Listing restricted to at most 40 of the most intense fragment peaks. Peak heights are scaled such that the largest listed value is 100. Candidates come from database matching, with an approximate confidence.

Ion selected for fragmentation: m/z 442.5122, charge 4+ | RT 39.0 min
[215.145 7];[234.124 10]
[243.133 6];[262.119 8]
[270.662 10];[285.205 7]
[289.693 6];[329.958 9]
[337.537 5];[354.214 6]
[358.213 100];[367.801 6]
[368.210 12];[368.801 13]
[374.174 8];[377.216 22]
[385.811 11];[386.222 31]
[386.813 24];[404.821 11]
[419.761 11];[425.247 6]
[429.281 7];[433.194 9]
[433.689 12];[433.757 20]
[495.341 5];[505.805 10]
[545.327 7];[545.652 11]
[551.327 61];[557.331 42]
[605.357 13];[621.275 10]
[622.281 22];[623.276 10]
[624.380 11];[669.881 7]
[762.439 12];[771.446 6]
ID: [Gln->pyro-Glu]-QYVVRKPLNKEGKKP
Estimated confidence: highly likely, 90%
Modified residues: cyclisation to pyroglutamate on the N-terminus; Intensity explained: 24%; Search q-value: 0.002; Taxon: Homo sapiens; Neutral mass: 1766.020 Da; Order taken from the database: Q1-V3, V4-K6, P7-K10, G12-K13
Fragment matches: 215.145 -> y4++, 270.662 -> y5-H2O++, 337.537 -> y9+++, 374.174 -> b3, 429.281 -> y4, 495.341 -> internal RKPL, 505.805 -> y9++, 551.327 -> b14+++, 605.357 -> b10++, 669.881 -> b11++, 762.439 -> b13++

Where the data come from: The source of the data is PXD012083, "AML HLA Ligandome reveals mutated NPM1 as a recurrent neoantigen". Sample origin: Homo sapiens. Was there a digestion step? No, the peptides were measured without protease treatment. Ions fragmented via CID.